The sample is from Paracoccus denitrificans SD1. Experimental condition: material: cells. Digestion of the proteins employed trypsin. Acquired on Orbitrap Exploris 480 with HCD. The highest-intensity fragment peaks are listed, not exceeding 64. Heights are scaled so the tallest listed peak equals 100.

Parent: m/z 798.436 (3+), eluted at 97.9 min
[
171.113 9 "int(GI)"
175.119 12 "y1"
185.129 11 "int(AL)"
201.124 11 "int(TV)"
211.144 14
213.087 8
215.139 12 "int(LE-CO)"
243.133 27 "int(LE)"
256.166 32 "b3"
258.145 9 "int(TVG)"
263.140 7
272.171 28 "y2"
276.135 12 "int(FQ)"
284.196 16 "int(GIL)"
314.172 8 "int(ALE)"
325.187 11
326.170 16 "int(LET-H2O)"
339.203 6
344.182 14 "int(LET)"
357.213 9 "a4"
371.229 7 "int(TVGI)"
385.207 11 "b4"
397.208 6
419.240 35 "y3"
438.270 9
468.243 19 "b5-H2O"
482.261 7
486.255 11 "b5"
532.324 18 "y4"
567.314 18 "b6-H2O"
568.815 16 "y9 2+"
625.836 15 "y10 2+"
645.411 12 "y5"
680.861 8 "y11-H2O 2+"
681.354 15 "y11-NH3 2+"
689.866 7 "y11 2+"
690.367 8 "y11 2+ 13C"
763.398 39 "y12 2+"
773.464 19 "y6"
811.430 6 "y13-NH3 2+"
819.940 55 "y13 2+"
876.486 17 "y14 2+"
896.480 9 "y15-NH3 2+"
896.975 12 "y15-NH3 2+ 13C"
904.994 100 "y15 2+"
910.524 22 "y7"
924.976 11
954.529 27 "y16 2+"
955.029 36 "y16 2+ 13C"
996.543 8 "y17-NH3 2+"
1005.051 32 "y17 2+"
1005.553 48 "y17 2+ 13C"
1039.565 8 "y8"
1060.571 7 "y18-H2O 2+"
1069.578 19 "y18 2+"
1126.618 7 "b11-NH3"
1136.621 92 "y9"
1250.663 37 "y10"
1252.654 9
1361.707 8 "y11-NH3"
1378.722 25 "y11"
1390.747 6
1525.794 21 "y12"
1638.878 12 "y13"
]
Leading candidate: AALETVGILFQNPEHQIIFPR
Reliability: 99%
Elemental formula: C111H173N29O30; Calculated monoisotopic mass: 2392.2903 Da; Explained intensity: 92%; Bond coverage: 18 of 20; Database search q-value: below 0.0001; Protein match: ABC transporter related protein (Pden_5031, A1BC47); Location: 102-122; Organism: Paracoccus denitrificans; Observed mass: 2392.286 Da; Stretches of unproven order: A1-L3